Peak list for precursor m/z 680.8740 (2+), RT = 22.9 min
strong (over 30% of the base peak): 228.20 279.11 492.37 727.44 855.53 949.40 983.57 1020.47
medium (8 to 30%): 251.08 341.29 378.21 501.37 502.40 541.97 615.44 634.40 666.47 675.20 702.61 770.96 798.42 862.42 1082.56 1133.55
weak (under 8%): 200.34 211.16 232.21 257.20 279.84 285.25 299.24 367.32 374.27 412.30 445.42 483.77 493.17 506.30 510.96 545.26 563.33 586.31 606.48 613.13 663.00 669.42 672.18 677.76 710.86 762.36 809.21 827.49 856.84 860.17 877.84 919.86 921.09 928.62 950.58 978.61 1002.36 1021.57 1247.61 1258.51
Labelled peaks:
232.21  y2
501.37  y5
727.44  y7
798.42  y8
855.53  y9
983.57  y10
492.37  y10^2+
1082.56  y11
541.97  y11^2+
615.44  y12^2+
279.11  b2
378.21  b3
506.30  b4
563.33  b5
634.40  b6
545.26  b5-H2O
251.08  a2
Match: MFVKGAPEGVLGR (prob. 0.99)
Mods: none
Explained intensity: 50%

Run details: Sample origin: Caenorhabditis elegans. Digestion enzyme: trypsin. Acquired on Orbitrap Fusion Lumos with HCD. Fragment masses are of low resolution, good to about 0.5 m/z.